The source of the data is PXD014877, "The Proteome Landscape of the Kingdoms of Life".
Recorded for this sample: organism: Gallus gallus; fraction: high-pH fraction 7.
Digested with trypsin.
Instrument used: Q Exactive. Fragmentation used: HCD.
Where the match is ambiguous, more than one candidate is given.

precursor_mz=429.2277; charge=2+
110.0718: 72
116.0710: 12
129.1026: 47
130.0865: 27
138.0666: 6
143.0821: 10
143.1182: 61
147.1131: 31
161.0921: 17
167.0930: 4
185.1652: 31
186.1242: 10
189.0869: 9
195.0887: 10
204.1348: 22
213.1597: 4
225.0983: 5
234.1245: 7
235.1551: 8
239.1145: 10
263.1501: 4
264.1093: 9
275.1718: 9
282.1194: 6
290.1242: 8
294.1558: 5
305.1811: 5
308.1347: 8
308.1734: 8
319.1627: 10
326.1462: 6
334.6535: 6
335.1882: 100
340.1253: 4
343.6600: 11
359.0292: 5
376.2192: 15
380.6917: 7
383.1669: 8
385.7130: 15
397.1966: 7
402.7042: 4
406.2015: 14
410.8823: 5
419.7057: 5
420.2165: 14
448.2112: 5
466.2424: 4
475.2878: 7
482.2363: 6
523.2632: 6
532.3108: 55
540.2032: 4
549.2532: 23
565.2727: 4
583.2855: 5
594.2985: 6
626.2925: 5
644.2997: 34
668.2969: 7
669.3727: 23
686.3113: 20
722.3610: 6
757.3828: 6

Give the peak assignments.
147.11 → y(1) +K
204.13 → y(2) +G
275.17 → y(3) +A
376.22 → y(4) +T
475.29 → y(5) +V
532.31 → y(6) +G
669.37 → y(7) +H
335.19 → y(7)^2
385.71 → y(8)^2 +T
189.09 → b(2) +ST
326.15 → b(3) +H
383.17 → b(4) +G
482.24 → b(5) +V
583.29 → b(6) +T
129.10 → y(1)-H2O
130.09 → y(1)-NH3
186.12 → y(2)-H2O
308.13 → b(3)-H2O
565.27 → b(6)-H2O
161.09 → a(2)
167.09 → internal HG-CO
195.09 → internal HG
239.11 → internal TH
294.16 → internal HGV
110.07 → imm(H)

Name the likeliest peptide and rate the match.
STHGVTAGK (high)

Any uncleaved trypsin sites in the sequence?
Zero.